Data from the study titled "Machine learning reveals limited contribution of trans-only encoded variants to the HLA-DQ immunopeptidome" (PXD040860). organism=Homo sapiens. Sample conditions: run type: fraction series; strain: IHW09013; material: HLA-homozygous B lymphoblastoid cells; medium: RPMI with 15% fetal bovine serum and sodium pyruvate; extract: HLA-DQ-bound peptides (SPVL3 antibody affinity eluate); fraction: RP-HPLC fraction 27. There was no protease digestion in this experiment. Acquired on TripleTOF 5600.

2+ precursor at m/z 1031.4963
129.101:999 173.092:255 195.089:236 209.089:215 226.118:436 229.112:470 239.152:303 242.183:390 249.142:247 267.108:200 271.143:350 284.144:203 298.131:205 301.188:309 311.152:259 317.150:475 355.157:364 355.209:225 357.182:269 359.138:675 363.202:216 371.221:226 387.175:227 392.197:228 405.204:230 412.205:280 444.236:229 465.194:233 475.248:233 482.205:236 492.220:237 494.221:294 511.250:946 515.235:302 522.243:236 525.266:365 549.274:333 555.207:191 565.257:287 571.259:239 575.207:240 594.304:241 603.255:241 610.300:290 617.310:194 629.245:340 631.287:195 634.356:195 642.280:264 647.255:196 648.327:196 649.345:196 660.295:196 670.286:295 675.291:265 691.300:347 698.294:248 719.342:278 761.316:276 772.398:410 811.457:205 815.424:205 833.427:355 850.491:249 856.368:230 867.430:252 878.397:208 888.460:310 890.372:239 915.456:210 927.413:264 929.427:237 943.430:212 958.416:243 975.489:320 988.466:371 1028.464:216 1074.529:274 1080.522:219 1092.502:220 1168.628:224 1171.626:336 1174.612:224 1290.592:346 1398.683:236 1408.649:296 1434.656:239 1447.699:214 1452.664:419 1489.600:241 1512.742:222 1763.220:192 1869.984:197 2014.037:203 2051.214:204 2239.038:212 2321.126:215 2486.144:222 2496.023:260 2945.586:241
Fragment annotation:
173.09 → y_2 +PG
301.19 → y_3 +K
772.40 → y_7
988.47 → y_9 +TD
1452.66 → y_12 +MFW
511.25 → b_5
1074.53 → b_9
1290.59 → b_11 +TD
1434.66 → y_12-H2O
494.22 → b_5-NH3
Possible peptides:
* VPQEGVMFWTDWGDLKPG | fairly confident, 90%
Modifications: none; Molecular formula: C96H136N22O27S; Theoretical neutral mass: 2060.9666 Da; Precursor error: +5.5 ppm; Bonds covered: 6 of 17; Taxon: Homo sapiens